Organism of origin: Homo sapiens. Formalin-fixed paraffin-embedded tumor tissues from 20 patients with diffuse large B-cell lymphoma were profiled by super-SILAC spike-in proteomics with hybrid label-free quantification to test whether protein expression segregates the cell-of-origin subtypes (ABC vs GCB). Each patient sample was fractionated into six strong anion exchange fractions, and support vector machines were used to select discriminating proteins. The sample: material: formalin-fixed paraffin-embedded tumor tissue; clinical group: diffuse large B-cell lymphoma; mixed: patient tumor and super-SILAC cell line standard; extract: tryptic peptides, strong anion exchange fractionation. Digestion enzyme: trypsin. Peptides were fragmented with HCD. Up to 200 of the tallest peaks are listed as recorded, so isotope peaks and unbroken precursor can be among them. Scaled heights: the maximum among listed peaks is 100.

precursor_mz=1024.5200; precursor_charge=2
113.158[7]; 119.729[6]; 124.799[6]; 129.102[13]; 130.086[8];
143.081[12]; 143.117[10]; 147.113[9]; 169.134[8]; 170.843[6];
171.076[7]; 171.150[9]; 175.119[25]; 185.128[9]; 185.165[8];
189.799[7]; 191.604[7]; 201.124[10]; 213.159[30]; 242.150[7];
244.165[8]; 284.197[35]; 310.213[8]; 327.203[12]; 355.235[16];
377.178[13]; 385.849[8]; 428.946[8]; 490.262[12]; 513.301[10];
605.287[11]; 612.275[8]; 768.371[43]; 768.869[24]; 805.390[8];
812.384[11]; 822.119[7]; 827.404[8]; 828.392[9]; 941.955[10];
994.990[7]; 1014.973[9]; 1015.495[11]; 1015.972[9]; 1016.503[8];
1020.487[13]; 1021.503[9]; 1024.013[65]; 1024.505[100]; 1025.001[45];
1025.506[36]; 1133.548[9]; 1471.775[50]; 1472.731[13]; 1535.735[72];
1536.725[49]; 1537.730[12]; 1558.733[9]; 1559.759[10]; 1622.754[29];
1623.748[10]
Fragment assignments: y1 +R = 175.119; y3 +SD = 377.178; y4 +L = 490.262; y5 +D = 605.287; y7 +SL = 805.390; y9 +SQ = 1020.487; y14 = 1535.735; y14²⁺ = 768.371; y15 +S = 1622.754; b2 +LV = 213.159; b3 +A = 284.197; b4 +A = 355.235; b6 +AS = 513.301; a2 = 185.165; int. AA = 143.081; int. LS = 201.124; int. VAA = 242.150; y14²⁺+i = 768.869; y14+i = 1536.725; y14+2i = 1537.730; y15+i = 1623.748
Peptide matches:
1. LVAAASPSAM(ox)LSQSLDLSDR [secure, 99%]
Mods: oxidation on M10
Formula: C85H146N24O32S
Share of listed intensity explained: 43%
Backbone bonds with an ion: 11 of 19